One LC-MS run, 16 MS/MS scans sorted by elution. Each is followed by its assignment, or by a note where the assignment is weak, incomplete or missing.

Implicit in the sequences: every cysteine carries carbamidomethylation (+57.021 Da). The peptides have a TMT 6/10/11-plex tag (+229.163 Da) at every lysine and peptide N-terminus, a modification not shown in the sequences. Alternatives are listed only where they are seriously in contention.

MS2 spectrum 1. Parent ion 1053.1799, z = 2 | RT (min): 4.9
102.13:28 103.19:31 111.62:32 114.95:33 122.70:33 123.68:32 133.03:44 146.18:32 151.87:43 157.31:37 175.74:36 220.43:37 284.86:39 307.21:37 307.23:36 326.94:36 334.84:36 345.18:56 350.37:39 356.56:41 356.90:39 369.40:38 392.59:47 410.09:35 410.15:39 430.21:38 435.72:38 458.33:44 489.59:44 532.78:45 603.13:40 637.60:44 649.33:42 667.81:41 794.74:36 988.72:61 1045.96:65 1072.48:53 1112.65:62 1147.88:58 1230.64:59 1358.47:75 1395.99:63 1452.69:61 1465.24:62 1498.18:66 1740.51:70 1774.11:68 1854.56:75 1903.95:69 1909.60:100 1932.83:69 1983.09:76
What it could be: no peptide assigned
Measured neutral mass: 2104.345 Da

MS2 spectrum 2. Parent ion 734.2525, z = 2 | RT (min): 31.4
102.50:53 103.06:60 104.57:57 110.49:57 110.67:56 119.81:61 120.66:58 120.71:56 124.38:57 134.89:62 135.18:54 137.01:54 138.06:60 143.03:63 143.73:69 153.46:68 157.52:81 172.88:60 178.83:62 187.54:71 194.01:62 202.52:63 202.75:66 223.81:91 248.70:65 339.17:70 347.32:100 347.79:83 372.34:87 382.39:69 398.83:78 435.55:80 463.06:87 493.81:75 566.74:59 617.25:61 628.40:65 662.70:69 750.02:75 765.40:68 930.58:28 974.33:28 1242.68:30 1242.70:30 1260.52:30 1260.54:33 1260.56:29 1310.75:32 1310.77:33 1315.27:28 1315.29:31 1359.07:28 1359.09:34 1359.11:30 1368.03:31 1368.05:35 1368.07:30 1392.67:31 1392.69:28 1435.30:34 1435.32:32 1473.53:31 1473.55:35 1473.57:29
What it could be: unknown
Measured neutral mass: 1466.490 Da

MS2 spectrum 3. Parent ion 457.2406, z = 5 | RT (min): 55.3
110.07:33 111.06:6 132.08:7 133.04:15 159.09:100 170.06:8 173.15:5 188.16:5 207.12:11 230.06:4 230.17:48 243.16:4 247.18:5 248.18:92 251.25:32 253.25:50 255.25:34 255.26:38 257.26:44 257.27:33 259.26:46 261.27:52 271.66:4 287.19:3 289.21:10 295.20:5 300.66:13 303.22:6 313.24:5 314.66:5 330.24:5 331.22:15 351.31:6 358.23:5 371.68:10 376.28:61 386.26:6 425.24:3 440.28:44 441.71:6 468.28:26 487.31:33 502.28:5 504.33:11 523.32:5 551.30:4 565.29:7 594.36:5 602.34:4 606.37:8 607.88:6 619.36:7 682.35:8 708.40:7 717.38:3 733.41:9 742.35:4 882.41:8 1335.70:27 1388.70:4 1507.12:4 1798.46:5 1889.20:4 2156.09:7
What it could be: unassigned
Measured neutral mass: 2281.167 Da

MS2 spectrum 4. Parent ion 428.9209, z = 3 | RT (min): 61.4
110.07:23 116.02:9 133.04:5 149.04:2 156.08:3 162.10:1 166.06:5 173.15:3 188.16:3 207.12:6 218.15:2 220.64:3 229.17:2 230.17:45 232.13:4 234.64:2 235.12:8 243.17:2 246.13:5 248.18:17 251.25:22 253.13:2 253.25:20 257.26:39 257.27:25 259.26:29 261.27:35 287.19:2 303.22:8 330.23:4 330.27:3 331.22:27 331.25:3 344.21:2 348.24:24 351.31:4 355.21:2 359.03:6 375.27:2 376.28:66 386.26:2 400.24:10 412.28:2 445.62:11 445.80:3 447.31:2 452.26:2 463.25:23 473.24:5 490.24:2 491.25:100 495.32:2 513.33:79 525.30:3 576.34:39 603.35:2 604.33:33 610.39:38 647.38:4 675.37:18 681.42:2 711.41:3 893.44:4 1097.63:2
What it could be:
1. TCIAPHK (fairly confident, 90%)
Precursor error: -1.3 ppm; Intensity explained: 61%; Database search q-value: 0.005; Measured neutral mass: 1283.741 Da
Assignments:
* 110.07 = Imm-H
* 133.04 = Imm-C(cam)
* 207.12 = internal-PH-CO
* 230.17 = intact tag
* 235.12 = internal-PH
* 303.22 = a1
* 331.22 = b1
* 376.28 = y1
* 463.25 = a2
* 473.24 = b2-H2O
* 491.25 = b2
* 495.32 = y2-H2O
* 513.33 = y2
* 576.34 = a3
* 604.33 = b3
* 610.39 = y3
* 647.38 = a4
* 675.37 = b4
* 681.42 = y4

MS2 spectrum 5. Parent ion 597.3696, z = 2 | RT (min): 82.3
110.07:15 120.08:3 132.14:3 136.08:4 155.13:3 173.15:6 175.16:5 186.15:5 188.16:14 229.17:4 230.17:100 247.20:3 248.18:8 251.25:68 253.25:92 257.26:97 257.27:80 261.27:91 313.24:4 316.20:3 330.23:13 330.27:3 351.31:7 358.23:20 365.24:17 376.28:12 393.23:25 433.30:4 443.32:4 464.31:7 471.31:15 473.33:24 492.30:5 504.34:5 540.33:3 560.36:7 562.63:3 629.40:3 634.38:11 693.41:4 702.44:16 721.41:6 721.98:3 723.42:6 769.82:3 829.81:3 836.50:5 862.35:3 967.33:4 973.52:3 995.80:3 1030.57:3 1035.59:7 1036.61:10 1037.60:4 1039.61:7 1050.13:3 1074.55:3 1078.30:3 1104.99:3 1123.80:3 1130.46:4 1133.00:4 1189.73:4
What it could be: none found
Measured neutral mass: 1192.725 Da

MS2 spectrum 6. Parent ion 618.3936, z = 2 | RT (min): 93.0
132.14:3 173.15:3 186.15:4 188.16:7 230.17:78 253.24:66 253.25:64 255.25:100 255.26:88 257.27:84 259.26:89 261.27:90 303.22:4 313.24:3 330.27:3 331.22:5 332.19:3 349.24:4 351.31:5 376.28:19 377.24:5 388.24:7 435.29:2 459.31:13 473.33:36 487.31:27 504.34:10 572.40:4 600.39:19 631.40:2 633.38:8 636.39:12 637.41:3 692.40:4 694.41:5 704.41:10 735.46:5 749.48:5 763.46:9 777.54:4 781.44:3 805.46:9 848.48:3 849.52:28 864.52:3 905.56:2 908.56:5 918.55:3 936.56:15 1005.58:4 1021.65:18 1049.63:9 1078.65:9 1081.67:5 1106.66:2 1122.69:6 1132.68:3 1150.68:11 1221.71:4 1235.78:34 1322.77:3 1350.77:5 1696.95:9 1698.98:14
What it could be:
1. TGVIYPK (fairly confident, 90%)
Precursor error: +2.9 ppm; Intensity explained: 25%; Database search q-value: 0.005; Measured neutral mass: 1234.773 Da
Assignments:
* 230.17 = intact tag
* 303.22 = a1
* 331.22 = b1
* 376.28 = y1
* 388.24 = b2
* 459.31 = a3
* 473.33 = y2
* 487.31 = b3
* 572.40 = a4
* 600.39 = b4
* 636.39 = y3
* 735.46 = a5
* 749.48 = y4
* 763.46 = b5
* 905.56 = y6
* 1235.78 = prec
Probable co-eluting peptide: FKDSLTAEQK (3+, m/z 618.70): y2 504.34, y3 633.38, y4 704.41, y5 805.46, b3 849.52, y6 918.55, b4 936.56, y7 1005.58, b6 1150.68, b8 1350.77

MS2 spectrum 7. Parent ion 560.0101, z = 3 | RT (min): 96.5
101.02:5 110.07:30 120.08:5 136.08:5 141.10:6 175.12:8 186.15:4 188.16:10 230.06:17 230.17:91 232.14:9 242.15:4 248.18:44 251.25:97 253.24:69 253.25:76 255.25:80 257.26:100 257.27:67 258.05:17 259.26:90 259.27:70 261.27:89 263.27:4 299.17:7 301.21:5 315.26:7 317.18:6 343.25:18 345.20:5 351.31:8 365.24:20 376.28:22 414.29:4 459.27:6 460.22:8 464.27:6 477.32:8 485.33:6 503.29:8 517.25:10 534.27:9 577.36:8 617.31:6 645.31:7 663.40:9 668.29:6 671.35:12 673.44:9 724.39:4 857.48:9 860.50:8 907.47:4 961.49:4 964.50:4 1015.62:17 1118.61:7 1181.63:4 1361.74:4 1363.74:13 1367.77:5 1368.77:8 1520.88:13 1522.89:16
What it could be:
1. IAKEDWTK (fairly confident, 90%)
Precursor error: +0.9 ppm; Intensity explained: 13%; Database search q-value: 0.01; Measured neutral mass: 1677.008 Da
Assignments:
* 230.17 = intact tag
* 315.26 = a1
* 343.25 = b1
* 376.28 = y1
* 414.29 = b2
* 477.32 = y2
* 663.40 = y3
* 907.47 = y5
* 1015.62 = b5

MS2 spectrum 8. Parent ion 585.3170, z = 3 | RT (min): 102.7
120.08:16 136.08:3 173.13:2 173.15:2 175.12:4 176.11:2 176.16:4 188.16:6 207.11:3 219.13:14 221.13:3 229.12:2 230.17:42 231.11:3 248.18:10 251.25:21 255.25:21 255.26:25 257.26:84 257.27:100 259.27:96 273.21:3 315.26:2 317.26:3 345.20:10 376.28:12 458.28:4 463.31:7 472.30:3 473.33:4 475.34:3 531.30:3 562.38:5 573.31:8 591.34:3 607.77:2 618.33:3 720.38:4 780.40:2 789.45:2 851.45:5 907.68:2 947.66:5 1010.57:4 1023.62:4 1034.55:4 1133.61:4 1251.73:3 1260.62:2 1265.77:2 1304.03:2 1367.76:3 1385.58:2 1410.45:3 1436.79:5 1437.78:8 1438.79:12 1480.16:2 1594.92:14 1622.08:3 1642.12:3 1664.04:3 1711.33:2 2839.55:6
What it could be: unidentified
Measured neutral mass: 1752.929 Da

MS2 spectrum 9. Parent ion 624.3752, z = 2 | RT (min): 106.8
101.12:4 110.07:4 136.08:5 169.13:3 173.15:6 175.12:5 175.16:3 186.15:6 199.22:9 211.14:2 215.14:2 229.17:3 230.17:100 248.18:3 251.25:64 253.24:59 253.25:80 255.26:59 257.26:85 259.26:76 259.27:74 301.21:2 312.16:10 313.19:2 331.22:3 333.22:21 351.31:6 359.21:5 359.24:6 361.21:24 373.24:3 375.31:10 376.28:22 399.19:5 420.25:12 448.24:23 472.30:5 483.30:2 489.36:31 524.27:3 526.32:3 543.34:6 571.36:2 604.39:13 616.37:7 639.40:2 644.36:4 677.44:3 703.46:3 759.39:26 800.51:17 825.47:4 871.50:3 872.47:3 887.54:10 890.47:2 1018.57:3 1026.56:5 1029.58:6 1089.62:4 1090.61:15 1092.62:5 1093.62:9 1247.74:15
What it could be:
1. MSPVDLK (fairly confident, 90%)
Precursor error: -0.2 ppm; Intensity explained: 34%; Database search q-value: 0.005; Measured neutral mass: 1246.736 Da
Assignments:
* 230.17 = intact tag
* 312.16 = internal-PVD
* 333.22 = a1
* 361.21 = b1
* 376.28 = y1
* 399.19 = internal-SPVD
* 420.25 = a2
* 448.24 = b2
* 489.36 = y2
* 604.39 = y3
* 616.37 = a4
* 644.36 = b4
* 703.46 = y4
* 759.39 = b5
* 800.51 = y5
* 872.47 = b6
* 887.54 = y6
* 1247.74 = prec

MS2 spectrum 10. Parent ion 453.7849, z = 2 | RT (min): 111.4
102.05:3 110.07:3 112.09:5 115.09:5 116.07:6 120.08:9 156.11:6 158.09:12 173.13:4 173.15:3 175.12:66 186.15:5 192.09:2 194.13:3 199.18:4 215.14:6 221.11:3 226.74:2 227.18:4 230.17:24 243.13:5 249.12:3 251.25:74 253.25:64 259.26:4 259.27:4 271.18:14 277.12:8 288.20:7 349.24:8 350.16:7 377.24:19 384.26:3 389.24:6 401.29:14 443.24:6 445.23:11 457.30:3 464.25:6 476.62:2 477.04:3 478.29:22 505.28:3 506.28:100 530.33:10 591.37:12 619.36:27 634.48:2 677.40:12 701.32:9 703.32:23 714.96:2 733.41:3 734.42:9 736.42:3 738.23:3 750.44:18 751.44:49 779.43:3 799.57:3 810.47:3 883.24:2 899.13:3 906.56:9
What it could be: unassigned
Measured neutral mass: 905.555 Da

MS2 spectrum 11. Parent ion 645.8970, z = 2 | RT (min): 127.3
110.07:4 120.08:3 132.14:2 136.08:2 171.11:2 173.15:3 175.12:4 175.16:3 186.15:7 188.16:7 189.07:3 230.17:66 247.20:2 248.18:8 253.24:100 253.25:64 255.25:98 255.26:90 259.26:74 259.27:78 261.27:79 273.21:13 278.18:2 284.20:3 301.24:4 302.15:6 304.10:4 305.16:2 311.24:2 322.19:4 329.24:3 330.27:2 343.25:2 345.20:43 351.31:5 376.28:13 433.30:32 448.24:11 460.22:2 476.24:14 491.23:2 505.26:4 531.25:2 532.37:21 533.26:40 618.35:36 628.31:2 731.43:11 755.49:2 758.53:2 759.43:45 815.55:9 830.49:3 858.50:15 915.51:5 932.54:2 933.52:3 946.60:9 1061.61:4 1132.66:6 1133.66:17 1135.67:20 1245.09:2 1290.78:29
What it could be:
1. DMGLLVGK (leaning, 80%)
Measured neutral mass: 1289.779 Da
Assignments:
* 230.17 = intact tag
* 284.20 = internal-GLL
* 302.15 = internal-MGL
* 345.20 = b1
* 376.28 = y1
* 433.30 = y2
* 448.24 = a2
* 476.24 = b2
* 505.26 = a3
* 532.37 = y3
* 533.26 = b3
* 731.43 = a5
* 758.53 = y5
* 759.43 = b5
* 815.55 = y6
* 858.50 = b6
* 946.60 = y7
* 1290.78 = prec

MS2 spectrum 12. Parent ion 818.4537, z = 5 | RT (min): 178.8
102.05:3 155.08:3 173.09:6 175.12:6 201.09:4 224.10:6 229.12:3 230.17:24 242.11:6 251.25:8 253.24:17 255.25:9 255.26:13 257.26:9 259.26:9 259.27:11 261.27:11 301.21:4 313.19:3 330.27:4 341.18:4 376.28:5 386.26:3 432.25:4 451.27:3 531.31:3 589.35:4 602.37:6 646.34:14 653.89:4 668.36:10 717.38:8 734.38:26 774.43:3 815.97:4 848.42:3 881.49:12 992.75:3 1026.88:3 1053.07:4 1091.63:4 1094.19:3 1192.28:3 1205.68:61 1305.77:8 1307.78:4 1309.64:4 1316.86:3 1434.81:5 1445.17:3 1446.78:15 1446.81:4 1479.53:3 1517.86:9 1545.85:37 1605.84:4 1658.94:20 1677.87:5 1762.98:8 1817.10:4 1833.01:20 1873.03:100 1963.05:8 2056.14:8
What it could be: none found
Measured neutral mass: 4087.232 Da
A peptide near this m/z would explain some peaks: AMVDAMKPGSVIVDLAAEAGGNVETIKPGELYR (5+, m/z 818.65): y1 175.12, b2 432.25, y3 451.27, b3 531.31, b4 646.34, b5 717.38, y6 734.38, b6 848.42, b7 1205.68, y9 1305.77, y10 1434.81, b10 1446.78, b11 1545.85, b12 1658.94, y15 1833.01, b14 1873.03

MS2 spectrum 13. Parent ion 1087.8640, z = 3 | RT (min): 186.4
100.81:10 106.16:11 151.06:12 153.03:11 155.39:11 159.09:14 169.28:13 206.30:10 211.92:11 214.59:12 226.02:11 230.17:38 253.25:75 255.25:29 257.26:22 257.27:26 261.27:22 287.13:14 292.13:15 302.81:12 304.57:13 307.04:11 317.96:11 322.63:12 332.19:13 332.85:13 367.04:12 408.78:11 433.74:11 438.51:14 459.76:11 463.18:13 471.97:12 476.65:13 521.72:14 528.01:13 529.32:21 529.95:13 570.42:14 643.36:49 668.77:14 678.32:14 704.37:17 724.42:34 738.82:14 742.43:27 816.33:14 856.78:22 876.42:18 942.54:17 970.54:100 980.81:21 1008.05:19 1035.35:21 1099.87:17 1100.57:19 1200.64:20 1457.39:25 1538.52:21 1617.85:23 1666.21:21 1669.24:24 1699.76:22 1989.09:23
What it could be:
1. EGLNVIDVYQEWCGPCTGMVSNFK (tentative, 60%)
Measured neutral mass: 3260.570 Da
Assignments:
* 159.09 = Imm-W
* 230.17 = intact tag
* 529.32 = b3
* 643.36 = b4
* 724.42 = y4
* 742.43 = b5
* 942.54 = a7
* 970.54 = b7

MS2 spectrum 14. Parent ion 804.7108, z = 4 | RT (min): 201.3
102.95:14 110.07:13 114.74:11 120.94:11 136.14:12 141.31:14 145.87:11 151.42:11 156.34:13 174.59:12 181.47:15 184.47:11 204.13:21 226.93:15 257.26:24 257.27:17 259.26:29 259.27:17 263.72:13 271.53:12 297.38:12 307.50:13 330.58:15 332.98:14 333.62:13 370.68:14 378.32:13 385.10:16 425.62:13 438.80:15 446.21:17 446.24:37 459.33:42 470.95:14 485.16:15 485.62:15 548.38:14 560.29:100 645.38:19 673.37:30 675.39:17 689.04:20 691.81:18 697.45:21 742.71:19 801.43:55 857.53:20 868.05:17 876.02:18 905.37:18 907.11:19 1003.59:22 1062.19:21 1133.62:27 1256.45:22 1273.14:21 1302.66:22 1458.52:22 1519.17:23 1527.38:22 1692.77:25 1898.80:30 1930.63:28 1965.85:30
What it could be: not identified
Measured neutral mass: 3214.814 Da

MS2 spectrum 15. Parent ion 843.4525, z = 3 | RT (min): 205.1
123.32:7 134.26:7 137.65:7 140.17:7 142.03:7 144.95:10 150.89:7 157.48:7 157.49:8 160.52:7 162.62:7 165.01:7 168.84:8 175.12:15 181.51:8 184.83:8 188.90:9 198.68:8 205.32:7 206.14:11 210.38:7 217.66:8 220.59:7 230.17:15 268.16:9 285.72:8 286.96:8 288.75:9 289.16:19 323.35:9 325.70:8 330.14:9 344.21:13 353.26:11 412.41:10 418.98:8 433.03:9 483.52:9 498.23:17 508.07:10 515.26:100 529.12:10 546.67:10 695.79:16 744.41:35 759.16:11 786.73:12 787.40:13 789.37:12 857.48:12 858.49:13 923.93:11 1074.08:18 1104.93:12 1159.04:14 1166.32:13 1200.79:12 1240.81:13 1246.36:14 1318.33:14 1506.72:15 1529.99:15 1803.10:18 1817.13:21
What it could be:
1. NPTTTITNLATLLLSDDPENR (fairly confident, 85%)
Precursor error: +1.0 ppm; Intensity explained: 27%; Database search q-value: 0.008; Measured neutral mass: 2527.336 Da
Assignments:
* 175.12 = y1
* 230.17 = intact tag
* 289.16 = y2
* 344.21 = b1
* 498.23 = y4-NH3
* 515.26 = y4
* 744.41 = b5

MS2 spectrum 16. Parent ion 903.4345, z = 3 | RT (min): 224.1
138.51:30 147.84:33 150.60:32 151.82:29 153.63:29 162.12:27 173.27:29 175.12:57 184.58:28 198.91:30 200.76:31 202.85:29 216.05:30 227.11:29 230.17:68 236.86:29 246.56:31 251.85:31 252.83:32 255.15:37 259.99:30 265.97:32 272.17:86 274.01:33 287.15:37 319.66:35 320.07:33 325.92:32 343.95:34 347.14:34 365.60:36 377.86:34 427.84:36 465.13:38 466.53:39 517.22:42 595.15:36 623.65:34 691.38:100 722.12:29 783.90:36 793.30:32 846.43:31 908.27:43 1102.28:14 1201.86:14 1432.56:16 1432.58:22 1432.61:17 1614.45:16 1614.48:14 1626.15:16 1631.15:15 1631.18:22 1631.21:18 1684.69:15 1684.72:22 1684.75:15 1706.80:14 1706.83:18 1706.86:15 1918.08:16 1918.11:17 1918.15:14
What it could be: unassigned
Measured neutral mass: 2707.282 Da

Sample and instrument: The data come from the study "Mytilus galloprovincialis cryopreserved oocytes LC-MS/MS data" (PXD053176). Sample origin: Mytilus galloprovincialis. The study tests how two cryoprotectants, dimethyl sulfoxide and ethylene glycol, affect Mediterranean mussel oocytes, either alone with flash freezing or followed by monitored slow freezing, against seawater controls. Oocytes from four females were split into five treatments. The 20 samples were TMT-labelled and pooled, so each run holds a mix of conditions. Conditions of this sample: material: oocytes; multiplexed conditions: seawater control, DMSO 1.5 M, ethylene glycol 1.5 M, each cryoprotectant with flash freezing or monitored slow freezing; fraction: 6. enzyme=trypsin. Instrument = LTQ Orbitrap Elite.